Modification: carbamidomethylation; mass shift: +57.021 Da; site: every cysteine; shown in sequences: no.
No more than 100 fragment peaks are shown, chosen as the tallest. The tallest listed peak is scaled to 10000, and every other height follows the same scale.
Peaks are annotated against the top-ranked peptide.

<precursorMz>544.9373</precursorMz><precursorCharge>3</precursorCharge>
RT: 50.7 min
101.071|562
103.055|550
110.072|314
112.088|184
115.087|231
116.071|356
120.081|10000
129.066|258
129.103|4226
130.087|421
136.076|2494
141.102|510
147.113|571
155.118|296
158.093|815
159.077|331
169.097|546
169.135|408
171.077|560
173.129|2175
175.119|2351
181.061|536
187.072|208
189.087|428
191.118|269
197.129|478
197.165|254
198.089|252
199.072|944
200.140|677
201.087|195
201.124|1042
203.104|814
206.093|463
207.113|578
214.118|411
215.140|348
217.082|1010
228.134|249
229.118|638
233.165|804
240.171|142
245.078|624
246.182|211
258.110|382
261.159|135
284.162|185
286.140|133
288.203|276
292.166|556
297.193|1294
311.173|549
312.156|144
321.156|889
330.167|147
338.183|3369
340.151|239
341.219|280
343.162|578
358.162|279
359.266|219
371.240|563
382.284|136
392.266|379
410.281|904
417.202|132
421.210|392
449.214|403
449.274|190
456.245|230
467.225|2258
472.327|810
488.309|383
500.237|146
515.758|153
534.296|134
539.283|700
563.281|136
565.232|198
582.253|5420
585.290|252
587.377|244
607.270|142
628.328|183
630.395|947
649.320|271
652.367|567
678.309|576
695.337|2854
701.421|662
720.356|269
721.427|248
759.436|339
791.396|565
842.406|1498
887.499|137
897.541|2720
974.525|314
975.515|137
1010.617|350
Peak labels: 175.119 = y1, 338.183 = y2, 467.225 = y3, 582.253 = y4, 695.337 = y5, 842.406 = y6, 292.166 = b2, 421.210 = b3, 534.296 = b4, 649.320 = b5, 720.356 = b6, 791.396 = b7, 158.093 = y1-NH3, 321.156 = y2-NH3, 449.214 = y3-H2O, 565.232 = y4-NH3, 678.309 = y5-NH3, 159.077 = int. DA-CO, 187.072 = int. DA, 217.082 = int. DE-CO, 229.118 = int. ID, 233.165 = int. FI-CO, 245.078 = int. DE, 258.110 = int. DAA, 261.159 = int. FI, 340.151 = int. EID-H2O, 358.162 = int. EID, 112.088 = immonium R-NH3, 120.081 = immonium F, 136.076 = immonium Y
Possible peptides:
* YKEIDAAFIDEYR, 0.99
Chemical formula: C75H109N17O24
Monoisotopic mass: 1631.7831 Da
Error: +4.2 ppm
Intensity explained: 53%
Bonds covered: 11 of 12
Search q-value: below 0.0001
Neutral mass: 1631.790 Da
Likely co-fragmented peptide: TVTDLQSGAESAALLR (3+, m/z 544.63): 201.124 = b2, 288.203 = y2, 472.327 = y4, 630.395 = y6, 759.436 = y7, 887.499 = y9, 974.525 = y10

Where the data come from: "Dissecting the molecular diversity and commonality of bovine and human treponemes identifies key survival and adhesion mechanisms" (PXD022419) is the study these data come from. Conditions of this sample: material: cell pellet. Protease used: trypsin. Instrument used: Q Exactive.